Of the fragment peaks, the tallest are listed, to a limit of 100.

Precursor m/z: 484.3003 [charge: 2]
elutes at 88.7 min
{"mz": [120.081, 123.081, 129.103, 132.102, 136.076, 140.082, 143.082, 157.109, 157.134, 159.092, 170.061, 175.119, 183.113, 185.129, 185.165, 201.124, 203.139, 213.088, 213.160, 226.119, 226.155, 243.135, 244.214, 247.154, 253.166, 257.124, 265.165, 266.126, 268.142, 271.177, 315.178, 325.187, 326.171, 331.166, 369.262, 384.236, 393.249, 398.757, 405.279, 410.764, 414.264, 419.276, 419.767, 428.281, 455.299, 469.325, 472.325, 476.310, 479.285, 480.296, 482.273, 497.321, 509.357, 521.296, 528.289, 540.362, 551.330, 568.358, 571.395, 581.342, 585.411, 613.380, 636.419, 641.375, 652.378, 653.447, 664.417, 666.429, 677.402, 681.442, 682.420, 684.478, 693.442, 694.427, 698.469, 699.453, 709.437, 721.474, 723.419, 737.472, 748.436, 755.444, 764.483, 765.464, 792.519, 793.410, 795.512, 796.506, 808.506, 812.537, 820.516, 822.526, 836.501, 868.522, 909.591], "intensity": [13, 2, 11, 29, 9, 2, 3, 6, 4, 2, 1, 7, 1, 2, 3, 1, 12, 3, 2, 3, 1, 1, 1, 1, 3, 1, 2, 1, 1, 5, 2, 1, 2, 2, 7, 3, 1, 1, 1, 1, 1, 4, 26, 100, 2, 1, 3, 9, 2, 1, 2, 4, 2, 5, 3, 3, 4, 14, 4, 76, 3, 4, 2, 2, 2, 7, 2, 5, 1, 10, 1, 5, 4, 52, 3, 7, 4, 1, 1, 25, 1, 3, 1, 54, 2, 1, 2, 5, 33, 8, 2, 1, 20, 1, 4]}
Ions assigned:
y1 +L	132.10
y2 +A	203.14
y7	755.44
y8 +I	868.52
b2 +VI	213.16
b3 +R	369.26
b5 +PD	581.34
b6 +I	694.43
b7 +A	765.46
b8 +A	836.50
y2-H2O	185.13
b6-NH3	677.40
b7-NH3	748.44
a2	185.17
a6	666.43
a7	737.47
a8	808.51
int(PDI)	326.17
int(IRPD)	482.27
Top hit: VIRPDIAAL
Conf.: 99%
Alternatives: n/a
PTMs: none | Matched intensity: 47% | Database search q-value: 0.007 | From protein: Probable glutathione peroxidase 8 (GPX8, Q8TED1) | Position in protein: 189-197 | Observed mass: 966.586 Da | Stretches of unproven order: P4-D5

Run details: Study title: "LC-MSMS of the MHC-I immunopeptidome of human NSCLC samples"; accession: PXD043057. Species of origin: Homo sapiens. Sample conditions: material: lung tumor tissue; clinical group: non-small cell lung carcinoma; extract: MHC class I immunoprecipitation (W6/32), eluted peptides. Prep note: protease digestion skipped. Acquisition instrument: orbitrap.